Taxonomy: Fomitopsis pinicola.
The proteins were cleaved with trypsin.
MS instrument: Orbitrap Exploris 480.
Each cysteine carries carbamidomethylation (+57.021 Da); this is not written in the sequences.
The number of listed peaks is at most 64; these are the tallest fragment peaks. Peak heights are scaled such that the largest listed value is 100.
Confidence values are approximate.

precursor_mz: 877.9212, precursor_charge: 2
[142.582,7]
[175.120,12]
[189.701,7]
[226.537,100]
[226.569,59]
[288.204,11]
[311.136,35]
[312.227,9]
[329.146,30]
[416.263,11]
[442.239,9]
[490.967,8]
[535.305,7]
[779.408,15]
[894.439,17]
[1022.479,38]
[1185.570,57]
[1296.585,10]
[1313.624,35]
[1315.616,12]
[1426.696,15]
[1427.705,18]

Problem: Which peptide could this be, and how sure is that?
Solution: EAQLQYQDEQAYIR
Estimated confidence: secure, 99%

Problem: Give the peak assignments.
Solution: 1185.570 [y9+], 1022.479 [y8+], 1313.624 [y10+], 311.136 [b3-H2O+], 329.146 [b3+], 1427.705 [y11+ isotope], 894.439 [y7+], 1426.696 [y11+], 779.408 [y6+], 175.120 [y1+], 288.204 [y2+], 1296.585 [y10-NH3+]

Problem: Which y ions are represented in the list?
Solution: y1, y2, y6, y7, y8, y9, y10 and y11.